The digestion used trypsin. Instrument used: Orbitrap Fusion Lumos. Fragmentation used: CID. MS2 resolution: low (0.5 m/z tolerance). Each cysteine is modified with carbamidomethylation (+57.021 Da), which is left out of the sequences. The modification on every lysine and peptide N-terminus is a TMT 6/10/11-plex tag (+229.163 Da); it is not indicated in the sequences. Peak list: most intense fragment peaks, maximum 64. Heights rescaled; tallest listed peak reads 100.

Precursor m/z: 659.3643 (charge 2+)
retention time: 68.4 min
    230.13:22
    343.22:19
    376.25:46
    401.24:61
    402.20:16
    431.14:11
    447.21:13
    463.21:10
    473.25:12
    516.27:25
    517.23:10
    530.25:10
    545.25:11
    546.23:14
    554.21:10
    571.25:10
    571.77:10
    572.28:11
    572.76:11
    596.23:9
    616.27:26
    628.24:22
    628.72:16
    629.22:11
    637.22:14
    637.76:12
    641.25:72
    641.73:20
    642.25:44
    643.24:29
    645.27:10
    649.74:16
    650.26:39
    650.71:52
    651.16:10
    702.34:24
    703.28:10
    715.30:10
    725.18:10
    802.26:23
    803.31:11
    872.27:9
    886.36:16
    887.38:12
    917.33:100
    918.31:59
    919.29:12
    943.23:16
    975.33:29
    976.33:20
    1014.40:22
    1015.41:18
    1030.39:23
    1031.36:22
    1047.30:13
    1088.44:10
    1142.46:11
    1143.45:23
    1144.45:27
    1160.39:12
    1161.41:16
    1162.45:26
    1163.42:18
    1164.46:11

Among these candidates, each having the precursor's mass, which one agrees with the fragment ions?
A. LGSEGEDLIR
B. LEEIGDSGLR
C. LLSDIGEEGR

A, namely LGSEGEDLIR.

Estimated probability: 0.99
Matched peaks: b(1) (343.22), y(3) (401.24), y(3) isotope (402.20), y(4) (516.27), y(4) isotope (517.23), b(4) (616.27), y(5)-NH3 (628.24), y(5) (645.27), precursor-H2O^2+ (650.71), y(6) (702.34), y(6) isotope (703.28), b(6) (802.26), b(6) isotope (803.31), b(7) (917.33), y(8) (918.31), y(8) isotope (919.29), y(9) (975.33), y(9) isotope (976.33), b(8) (1030.39), b(9) (1143.45)